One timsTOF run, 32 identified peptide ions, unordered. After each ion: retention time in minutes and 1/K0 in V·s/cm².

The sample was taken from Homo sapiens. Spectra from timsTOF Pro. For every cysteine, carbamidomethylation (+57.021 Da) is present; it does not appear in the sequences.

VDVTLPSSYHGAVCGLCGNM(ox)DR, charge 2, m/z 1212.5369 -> 1/K0 1.254, RT 57.0 min
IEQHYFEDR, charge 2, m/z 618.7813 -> 1/K0 0.931, RT 28.6 min
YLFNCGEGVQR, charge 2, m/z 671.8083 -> 1/K0 0.947, RT 44.3 min
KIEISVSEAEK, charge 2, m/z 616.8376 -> 1/K0 0.952, RT 33.5 min
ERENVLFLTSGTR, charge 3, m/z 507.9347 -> 1/K0 0.770, RT 48.3 min
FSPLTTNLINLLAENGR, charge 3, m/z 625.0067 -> 1/K0 0.878, RT 99.5 min
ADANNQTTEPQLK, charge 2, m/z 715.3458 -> 1/K0 0.965, RT 24.9 min
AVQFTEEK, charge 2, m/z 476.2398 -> 1/K0 0.815, RT 24.6 min
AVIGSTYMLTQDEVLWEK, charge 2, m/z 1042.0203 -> 1/K0 1.194, RT 83.4 min
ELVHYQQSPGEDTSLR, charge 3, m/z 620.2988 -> 1/K0 0.872, RT 38.8 min
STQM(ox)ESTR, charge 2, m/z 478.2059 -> 1/K0 0.812, RT 18.2 min
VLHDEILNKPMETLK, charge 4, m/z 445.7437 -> 1/K0 0.810, RT 48.4 min
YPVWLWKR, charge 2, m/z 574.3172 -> 1/K0 0.912, RT 55.3 min
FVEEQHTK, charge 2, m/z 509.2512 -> 1/K0 0.845, RT 3.2 min
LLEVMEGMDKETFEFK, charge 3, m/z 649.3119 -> 1/K0 0.874, RT 76.8 min
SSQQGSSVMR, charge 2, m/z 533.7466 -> 1/K0 0.831, RT 7.5 min
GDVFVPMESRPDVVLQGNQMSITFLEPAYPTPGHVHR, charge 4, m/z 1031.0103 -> 1/K0 1.149, RT 86.4 min
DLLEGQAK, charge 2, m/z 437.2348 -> 1/K0 0.791, RT 30.0 min
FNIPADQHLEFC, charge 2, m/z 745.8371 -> 1/K0 1.005, RT 68.0 min
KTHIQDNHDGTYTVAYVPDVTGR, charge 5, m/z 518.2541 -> 1/K0 0.870, RT 43.6 min
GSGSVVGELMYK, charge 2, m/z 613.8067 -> 1/K0 0.910, RT 52.8 min
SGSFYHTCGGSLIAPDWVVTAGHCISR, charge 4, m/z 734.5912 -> 1/K0 0.979, RT 71.0 min
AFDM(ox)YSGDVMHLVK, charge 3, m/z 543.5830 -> 1/K0 0.854, RT 61.7 min
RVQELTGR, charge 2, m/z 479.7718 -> 1/K0 0.825, RT 7.9 min
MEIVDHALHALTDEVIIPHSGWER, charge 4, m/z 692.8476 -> 1/K0 0.977, RT 85.6 min
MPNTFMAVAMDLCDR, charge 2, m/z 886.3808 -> 1/K0 1.079, RT 85.7 min
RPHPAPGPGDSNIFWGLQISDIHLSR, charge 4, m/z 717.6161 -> 1/K0 0.943, RT 75.3 min
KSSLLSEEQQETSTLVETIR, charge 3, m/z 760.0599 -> 1/K0 1.030, RT 70.3 min
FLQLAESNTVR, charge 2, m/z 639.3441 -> 1/K0 0.942, RT 49.1 min
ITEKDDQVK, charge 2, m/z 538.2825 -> 1/K0 0.875, RT 14.2 min
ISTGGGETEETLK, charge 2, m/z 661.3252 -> 1/K0 0.936, RT 28.7 min
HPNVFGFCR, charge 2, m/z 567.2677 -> 1/K0 0.880, RT 39.4 min